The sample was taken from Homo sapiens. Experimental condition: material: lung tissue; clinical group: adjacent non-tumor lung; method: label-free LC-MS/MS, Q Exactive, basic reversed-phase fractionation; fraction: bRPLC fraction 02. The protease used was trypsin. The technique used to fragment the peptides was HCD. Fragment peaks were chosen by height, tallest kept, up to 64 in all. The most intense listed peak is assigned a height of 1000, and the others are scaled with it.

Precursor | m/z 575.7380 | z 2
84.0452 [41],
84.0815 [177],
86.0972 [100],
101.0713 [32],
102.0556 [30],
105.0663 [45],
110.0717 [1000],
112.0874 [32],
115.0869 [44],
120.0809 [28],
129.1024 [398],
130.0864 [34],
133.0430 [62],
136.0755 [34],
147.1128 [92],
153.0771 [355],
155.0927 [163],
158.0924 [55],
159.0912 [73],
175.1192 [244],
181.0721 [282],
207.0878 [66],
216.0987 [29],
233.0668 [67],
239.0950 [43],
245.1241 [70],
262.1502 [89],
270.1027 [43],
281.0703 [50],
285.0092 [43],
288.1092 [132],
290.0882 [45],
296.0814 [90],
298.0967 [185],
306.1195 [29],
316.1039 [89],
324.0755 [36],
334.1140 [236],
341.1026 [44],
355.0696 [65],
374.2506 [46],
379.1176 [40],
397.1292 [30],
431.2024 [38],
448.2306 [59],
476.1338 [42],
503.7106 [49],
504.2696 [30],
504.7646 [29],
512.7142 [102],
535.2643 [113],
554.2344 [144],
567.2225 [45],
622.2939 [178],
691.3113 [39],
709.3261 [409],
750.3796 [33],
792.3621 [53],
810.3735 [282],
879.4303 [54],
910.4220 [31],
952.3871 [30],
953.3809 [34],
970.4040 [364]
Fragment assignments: y1 +R 175.1192, y2 +S 262.1502, y3 +W 448.2306, y4 +S 535.2643, y5 +S 622.2939, y6 +S 709.3261, y7 +T 810.3735, y8 +C[+57.0215] 970.4040, b1 +[+43.0058]-H 181.0721, b2 +C[+57.0215] 341.1026, y1-NH3 158.0924, y2-NH3 245.1241, y3-NH3 431.2024, y6-H2O 691.3113, y7-H2O 792.3621, y8-H2O 952.3871, y8-NH3 953.3809, a1 153.0771, p-NH3^2+ 567.2225, imm. H 110.0717, imm. R-NH3 112.0874, imm. C(cam) 133.0430, imm. W 159.0912
Rank 1: [+43.0058]-HC[+57.0215]TSSSWSR [99%]
Modifications: carbamylation on the N-terminus and carbamidomethylation on C2; Elemental formula: C45H67N17O17S; Theoretical neutral mass: 1149.4622 Da; Matched intensity: 56%; Protein match: Basement membrane-specific heparan sulfate proteoglycan core protein (HSPG2, P98160); Location: 932-940; Protein's organism: Homo sapiens; Order not shown by the fragments: none